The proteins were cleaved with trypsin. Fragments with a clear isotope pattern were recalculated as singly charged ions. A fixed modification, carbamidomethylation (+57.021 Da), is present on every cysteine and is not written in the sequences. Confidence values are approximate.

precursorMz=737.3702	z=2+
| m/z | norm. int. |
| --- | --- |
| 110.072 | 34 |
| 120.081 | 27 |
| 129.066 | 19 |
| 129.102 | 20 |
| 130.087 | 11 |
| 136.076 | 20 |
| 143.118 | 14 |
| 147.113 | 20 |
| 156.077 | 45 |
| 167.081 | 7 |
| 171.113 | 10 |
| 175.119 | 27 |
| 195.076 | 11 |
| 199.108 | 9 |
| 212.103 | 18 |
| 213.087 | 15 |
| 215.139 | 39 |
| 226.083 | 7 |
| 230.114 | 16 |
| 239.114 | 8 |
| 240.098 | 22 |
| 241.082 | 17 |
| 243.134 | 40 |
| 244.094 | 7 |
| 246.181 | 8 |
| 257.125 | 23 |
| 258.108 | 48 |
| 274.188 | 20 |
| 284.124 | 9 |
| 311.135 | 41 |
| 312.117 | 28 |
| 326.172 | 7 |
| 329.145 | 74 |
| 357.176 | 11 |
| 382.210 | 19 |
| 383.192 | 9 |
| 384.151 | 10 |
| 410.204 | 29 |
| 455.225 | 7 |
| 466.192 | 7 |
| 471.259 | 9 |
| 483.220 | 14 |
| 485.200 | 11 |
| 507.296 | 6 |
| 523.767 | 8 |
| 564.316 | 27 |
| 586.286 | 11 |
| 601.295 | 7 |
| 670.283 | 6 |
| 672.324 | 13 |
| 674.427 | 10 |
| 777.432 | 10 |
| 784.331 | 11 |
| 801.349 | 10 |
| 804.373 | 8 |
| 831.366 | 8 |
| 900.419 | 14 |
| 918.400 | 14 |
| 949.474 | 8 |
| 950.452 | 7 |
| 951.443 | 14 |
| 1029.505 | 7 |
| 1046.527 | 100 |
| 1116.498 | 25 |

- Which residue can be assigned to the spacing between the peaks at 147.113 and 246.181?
  Spacing 99.068 -> valine (V), residue mass 99.068.

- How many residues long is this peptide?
  It has 14 residues.

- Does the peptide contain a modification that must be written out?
  No, nothing to report.

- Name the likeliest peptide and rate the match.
  1) QEAVPGDNVGFNVK (99%)

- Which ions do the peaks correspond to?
  y1 (147.113), y2 (246.181), y4 (507.296), y5 (564.316), y7 (777.432), y9 (949.474), y10 (1046.527), y10++ (523.767), b2 (258.108), b3 (329.145), y1-H2O (129.102), y1-NH3 (130.087), y10-NH3 (1029.505), b2-H2O (240.098), b2-NH3 (241.082), b3-H2O (311.135), b3-NH3 (312.117), b4-H2O (410.204), a2 (230.114), int. AV-CO (143.118), int. AV (171.113), int. PGDN (384.151), int. PGDNV (483.220), imm(F) (120.081)